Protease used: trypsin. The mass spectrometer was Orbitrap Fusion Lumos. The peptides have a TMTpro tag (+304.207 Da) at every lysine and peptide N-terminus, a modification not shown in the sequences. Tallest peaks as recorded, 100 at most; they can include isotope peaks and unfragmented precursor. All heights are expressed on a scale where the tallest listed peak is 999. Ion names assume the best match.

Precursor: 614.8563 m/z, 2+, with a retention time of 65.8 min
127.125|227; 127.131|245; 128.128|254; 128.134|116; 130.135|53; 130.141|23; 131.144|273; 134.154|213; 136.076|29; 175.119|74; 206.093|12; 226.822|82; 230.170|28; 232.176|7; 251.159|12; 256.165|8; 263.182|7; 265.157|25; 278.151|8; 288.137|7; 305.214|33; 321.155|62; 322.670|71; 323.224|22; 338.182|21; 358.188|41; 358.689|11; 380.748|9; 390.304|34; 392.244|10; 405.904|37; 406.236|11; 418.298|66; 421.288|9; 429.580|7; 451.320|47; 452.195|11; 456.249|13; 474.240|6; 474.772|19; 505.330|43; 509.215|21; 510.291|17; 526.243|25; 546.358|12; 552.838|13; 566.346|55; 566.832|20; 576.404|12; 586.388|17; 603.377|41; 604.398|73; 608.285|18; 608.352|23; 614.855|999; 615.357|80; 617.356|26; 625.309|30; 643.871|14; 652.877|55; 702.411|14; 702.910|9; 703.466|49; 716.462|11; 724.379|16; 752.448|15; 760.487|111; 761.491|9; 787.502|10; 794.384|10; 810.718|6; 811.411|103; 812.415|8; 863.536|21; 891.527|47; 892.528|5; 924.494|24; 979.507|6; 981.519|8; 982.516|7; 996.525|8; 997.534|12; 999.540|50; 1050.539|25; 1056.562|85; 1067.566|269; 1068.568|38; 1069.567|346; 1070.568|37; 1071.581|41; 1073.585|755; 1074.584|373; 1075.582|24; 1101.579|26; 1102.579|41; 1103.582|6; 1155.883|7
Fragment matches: 614.855 is parent++ | 131.144 is reporter ion | 128.128 is reporter ion | 127.131 is reporter ion | 127.125 is reporter ion | 134.154 is reporter ion | 128.134 is reporter ion | 760.487 is b5 | 811.411 is y7 | 615.357 is parent++ isotope | 175.119 is y1 | 604.398 is b3 | 418.298 is b1 | 321.155 is y2-NH3 | 130.135 is reporter ion | 703.466 is b4 | 891.527 is b6 | 505.330 is b2 | 390.304 is a1 | 305.214 is whole tag | 625.309 is y5 | 136.076 is immonium Y | 526.243 is y4 | 130.141 is reporter ion | 509.215 is y4-NH3 | 338.182 is y2 | 863.536 is a6 | 608.285 is y5-NH3 | 586.388 is b3-H2O | 724.379 is y6 | 576.404 is a3 | 452.195 is y3-NH3 | 794.384 is y7-NH3 | 761.491 is b5 isotope | 256.165 is internal VVG | 812.415 is y7 isotope | 288.137 is internal VGM | 892.528 is b6 isotope
Suggested sequence: ISVVGMYR
Probability: 0.99
Molecular formula: C49[13C]7H94N12[15N]2O14S
Precursor mass error: +0.8 ppm
Matched intensity: 53%
Bonds covered: 7 of 7
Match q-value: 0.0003